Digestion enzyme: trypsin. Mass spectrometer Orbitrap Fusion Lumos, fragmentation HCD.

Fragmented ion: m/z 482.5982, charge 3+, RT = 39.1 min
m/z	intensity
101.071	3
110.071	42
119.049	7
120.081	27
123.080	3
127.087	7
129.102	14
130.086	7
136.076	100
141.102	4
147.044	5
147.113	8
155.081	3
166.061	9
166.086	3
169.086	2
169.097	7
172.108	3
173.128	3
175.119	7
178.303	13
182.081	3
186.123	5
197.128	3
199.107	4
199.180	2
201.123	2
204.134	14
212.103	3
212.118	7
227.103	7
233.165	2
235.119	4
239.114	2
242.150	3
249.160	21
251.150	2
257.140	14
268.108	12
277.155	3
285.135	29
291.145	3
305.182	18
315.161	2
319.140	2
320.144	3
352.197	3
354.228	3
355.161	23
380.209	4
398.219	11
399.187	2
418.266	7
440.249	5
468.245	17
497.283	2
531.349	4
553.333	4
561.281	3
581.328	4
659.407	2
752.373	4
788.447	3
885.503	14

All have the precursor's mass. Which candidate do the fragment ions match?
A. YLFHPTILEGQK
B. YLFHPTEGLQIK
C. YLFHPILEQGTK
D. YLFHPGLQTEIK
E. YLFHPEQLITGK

E
b and y ion matches: 5 for A, 5 for B, 6 for C, 5 for D and 10 for E.

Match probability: 99%
Fragment assignments:
imm. Q: 101.071
imm. H: 110.071
imm. F: 120.081
y1-H2O: 129.102
y1-NH3: 130.086
imm. Y: 136.076
y1: 147.113
y2-H2O: 186.123
PE-CO internal: 199.107
y4-NH3 2+: 201.123
y2: 204.134
PE internal: 227.103
HP internal: 235.119
QL internal: 242.150
a2: 249.160
FH-CO internal: 257.140
b2: 277.155
FH internal: 285.135
y3: 305.182
PEQ internal: 355.161
LFH internal: 398.219
y4: 418.266
PEQL internal: 468.245
y5: 531.349
b4: 561.281
PEQLI internal: 581.328
y6: 659.407
y7: 788.447
y8: 885.503